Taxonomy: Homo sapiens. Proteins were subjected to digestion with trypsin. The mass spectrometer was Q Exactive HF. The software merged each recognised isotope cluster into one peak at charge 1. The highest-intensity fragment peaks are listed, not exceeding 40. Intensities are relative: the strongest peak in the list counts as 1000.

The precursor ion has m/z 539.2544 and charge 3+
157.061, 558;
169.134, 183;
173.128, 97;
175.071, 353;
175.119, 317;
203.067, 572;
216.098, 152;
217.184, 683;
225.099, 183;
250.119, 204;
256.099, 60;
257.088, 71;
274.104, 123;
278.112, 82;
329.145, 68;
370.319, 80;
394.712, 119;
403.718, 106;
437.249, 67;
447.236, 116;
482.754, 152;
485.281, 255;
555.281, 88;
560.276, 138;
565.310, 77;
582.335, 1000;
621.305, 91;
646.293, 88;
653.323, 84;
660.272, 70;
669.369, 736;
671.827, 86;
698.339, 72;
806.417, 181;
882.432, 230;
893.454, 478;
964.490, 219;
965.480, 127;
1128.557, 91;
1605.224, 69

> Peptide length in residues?
15 amino acid residues.

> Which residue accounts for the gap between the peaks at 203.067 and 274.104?
The difference is 71.037, which corresponds to alanine (A), residue mass 71.037.

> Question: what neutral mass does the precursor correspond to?
Taking the proton mass 1.00728 off the m/z and then multiplying by 3 gives 1614.741 Da.

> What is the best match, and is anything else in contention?
SDATNYASHSPPVNR, 0.99

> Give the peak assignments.
a(2) (175.071); y(1) (175.119); b(2) (203.067); internal-TN (216.098); internal-SH (225.099); internal-NY-CO (250.119); b(3) (274.104); internal-NY (278.112); y(7)-H2O 2+ (394.712); y(7) 2+ (403.718); y(8) 2+ (447.236); y(9) 2+ (482.754); y(4) (485.281); y(10)-H2O 2+ (555.281); y(5)-NH3 (565.310); y(5) (582.335); y(11) 2+ (621.305); y(6) (669.369); y(12) 2+ (671.827); y(13)-H2O 2+ (698.339); y(7) (806.417); y(8) (893.454); y(9) (964.490)

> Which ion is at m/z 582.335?
m/z: 582.335 | Ion: y(5) | Description: the last 5 residues (PPVNR), charge 1+